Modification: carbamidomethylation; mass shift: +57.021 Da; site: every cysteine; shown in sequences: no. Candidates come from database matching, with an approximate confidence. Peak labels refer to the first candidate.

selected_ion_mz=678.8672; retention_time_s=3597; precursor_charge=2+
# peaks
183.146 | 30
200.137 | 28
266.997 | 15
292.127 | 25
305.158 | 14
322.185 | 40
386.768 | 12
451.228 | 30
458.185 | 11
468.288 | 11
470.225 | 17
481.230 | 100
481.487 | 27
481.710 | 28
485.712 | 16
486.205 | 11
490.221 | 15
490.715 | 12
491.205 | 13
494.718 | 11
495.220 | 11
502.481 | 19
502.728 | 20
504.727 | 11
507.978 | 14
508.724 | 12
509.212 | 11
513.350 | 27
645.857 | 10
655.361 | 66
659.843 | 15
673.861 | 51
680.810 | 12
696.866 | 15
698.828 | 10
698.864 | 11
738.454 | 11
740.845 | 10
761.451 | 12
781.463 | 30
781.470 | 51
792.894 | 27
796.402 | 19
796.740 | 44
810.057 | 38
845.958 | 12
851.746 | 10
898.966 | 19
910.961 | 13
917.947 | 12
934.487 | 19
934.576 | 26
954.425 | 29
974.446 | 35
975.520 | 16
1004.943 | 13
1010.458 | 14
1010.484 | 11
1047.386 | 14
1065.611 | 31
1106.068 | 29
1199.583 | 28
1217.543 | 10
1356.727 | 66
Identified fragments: 738.454 [y6]; 934.576 [y8]; 1065.611 [y9]; 292.127 [b2]; 1356.727 [precursor]
Ranking:
* YQMPVIHLIDK (confidence 90%)
Elemental formula: C63H101N15O16S
Mass error: -5.4 ppm
Explained intensity: 11%
Backbone bonds with an ion: 3 of 10
Organism: Cuniculiplasma divulgatum
Neutral mass: 1355.720 Da

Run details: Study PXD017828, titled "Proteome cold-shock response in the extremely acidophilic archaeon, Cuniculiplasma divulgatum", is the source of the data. Sample organism: Cuniculiplasma divulgatum. Experimental condition: strain: S5 (JCM 30642T); material: cells; medium: modified DSMZ medium 88. Enzyme used for proteolysis: trypsin.